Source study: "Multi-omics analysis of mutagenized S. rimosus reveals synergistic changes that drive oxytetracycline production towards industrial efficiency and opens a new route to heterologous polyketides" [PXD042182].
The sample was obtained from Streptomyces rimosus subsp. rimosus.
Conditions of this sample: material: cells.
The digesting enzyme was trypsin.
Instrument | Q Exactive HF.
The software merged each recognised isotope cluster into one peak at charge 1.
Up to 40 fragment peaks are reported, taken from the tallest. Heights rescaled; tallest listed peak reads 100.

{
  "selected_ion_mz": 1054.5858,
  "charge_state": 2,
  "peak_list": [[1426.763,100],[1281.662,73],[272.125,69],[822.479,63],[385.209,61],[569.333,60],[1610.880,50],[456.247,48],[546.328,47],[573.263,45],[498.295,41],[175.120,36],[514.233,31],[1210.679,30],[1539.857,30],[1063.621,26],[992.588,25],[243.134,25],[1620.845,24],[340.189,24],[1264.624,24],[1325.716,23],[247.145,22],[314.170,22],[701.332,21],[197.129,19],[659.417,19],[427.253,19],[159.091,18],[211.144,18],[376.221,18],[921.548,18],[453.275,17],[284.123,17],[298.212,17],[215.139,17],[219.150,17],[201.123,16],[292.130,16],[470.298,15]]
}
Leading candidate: AAELLAITDFAAVYLGLAGTK
P(correct): 99%
Competing matches: -
PTMs: none | Elemental formula: C98H158N22O29 | Calculated mass: 2107.1565 Da | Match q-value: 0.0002 | Precursor neutral mass: 2107.157 Da
Assignments: 197.13 int IT-H2O; 215.14 int IT; 243.13 int EL; 272.13 b3; 298.21 int LLA; 314.17 int AEL; 376.22 y4; 385.21 b4; 470.30 a5; 498.30 b5; 546.33 y6; 569.33 b6; 659.42 y7; 822.48 y8; 921.55 y9; 992.59 y10; 1063.62 y11; 1210.68 y12; 1325.72 y13; 1426.76 y14; 1539.86 y15; 1610.88 y16